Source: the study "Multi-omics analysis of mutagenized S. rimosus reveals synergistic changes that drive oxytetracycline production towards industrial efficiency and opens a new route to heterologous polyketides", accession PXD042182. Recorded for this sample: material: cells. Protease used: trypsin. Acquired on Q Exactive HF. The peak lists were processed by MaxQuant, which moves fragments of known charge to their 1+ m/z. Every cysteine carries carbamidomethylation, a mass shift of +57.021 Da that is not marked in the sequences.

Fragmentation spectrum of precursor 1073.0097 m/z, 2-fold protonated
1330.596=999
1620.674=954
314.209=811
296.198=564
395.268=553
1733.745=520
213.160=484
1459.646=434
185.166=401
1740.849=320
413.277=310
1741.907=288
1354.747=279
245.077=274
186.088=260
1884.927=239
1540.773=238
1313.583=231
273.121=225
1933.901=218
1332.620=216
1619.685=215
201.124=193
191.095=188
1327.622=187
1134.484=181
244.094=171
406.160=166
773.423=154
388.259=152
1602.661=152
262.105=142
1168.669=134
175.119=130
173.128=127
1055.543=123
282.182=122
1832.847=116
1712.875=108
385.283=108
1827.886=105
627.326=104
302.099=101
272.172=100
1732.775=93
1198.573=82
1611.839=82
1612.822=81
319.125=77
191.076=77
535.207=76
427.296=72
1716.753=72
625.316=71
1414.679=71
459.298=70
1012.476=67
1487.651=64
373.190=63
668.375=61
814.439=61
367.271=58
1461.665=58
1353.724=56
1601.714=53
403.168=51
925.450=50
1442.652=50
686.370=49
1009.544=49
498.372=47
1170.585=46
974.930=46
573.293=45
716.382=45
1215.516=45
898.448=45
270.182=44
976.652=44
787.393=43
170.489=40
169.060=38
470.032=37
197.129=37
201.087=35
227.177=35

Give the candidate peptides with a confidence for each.
  IVTVLCEPVRGEGEAESGQD 0.99

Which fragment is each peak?
internal VT-CO 173.128, a2 185.166, internal GQ 186.088, internal PV 197.129, internal EA 201.087, internal VT 201.124, b2 213.160, y2-H2O 244.094, y2-NH3 245.077, y2 262.105, internal SGQ 273.121, b3-H2O 296.198, y3-NH3 302.099, b3 314.209, y3 319.125, a4 385.283, b4-H2O 395.268, internal LCE 403.168, y4 406.160, b4 413.277, y5 535.207, b6-H2O 668.375, y11 1134.484, y12-H2O 1215.516, y13-NH3 1313.583, y13 1330.596, b12 1353.724, y14 1459.646, y15-NH3 1602.661, y15 1619.685, y16 1732.775

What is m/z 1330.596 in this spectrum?
The peak at m/z 1330.596 belongs to y13, i.e. the last 13 residues (PVRGEGEAESGQD), charge 1+.

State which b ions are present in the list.
b2, b3, b4 and b12.